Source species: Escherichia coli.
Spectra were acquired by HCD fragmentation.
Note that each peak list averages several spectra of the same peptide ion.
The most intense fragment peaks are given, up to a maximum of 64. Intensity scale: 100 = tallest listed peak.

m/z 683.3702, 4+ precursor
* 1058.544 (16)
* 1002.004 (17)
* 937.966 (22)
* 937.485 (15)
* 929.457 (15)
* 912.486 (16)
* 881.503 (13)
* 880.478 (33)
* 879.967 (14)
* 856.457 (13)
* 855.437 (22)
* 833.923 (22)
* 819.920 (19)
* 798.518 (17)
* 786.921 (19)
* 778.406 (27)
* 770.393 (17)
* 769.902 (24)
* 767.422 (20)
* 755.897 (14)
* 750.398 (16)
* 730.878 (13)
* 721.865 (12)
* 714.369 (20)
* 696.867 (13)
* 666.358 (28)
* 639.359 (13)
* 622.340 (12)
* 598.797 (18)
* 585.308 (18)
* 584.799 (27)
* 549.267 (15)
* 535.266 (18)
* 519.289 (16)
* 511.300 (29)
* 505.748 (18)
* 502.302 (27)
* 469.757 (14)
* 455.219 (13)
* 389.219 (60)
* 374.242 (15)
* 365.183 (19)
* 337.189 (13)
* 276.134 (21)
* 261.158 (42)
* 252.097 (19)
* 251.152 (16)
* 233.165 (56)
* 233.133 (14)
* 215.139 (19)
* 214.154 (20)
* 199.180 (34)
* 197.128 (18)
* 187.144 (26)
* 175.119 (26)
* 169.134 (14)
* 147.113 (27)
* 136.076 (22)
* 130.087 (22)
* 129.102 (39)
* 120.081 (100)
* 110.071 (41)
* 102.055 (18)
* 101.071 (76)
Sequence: LFQLIIEDSVLTQQALLQQHLNK with a potassium ion in place of a proton (+37.956 Da) (unlocalised)
Conf.: almost certain
Protein: Bifunctional chorismate mutase/prephenate dehydratase (pheA, P0A9J8); Location: 76-98; Species: Escherichia coli
Fragment ions: 101.071 imm(Q), 102.055 imm(E), 110.071 imm(H), 120.081 imm(F), 129.102 y1-H2O, 130.087 y1-NH3, 147.113 y1, 233.165 a2, 261.158 b2, 374.242 y3, 389.219 b3, 502.302 b4, 511.300 y4, 622.340 y5-NH3, 639.359 y5, 750.398 y6-NH3, 767.422 y6, 937.485 y16²⁺, 1002.004 y17²⁺, 1058.544 y18²⁺